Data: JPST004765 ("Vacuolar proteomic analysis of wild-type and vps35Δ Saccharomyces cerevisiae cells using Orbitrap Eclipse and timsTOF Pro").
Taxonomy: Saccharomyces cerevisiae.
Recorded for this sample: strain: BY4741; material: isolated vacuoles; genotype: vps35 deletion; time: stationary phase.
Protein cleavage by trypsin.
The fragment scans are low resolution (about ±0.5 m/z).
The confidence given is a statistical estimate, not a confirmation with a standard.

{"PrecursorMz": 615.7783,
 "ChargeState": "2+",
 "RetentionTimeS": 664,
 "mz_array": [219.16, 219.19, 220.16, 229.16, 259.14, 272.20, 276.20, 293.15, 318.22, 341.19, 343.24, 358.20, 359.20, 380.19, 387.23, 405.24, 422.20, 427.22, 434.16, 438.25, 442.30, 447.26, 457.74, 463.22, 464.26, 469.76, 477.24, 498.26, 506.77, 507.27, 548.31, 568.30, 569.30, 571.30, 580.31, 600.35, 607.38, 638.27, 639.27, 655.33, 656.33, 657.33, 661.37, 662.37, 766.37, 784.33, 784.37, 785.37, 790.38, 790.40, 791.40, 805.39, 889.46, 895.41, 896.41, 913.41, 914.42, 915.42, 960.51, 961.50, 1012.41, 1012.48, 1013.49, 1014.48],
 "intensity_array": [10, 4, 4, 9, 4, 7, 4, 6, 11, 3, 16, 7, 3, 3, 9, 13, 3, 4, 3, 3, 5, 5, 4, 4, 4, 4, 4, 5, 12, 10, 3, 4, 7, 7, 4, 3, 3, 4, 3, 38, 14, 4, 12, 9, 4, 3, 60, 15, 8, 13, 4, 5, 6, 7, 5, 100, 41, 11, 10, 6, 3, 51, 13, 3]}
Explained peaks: 276.20: y2 +EK; 405.24: y3 +E; 568.30: y4 +Y; 655.33: y5 +S; 784.37: y6 +E; 913.41: y7 +E; 1012.48: y8 +V; 506.77: y8 2+; 580.31: y9 2+ +F; 219.16: b2 +AF; 318.22: b3 +V; 447.26: b4 +E; 259.14: y2-NH3; 387.23: y3-H2O; 638.27: y5-NH3; 766.37: y6-H2O; 895.41: y7-H2O; 548.31: a5; 656.33: y5 isotope; 785.37: y6 isotope; 914.42: y7 isotope; 1013.49: y8 isotope
Peptide candidates: {"AFVEESYEEK": "99%"}
Precursor error: -2.6 ppm | Intensity explained: 64% | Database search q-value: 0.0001 | Protein match: Vacuolar protein sorting-associated protein 3 (VPS3, P23643) | Species: Saccharomyces cerevisiae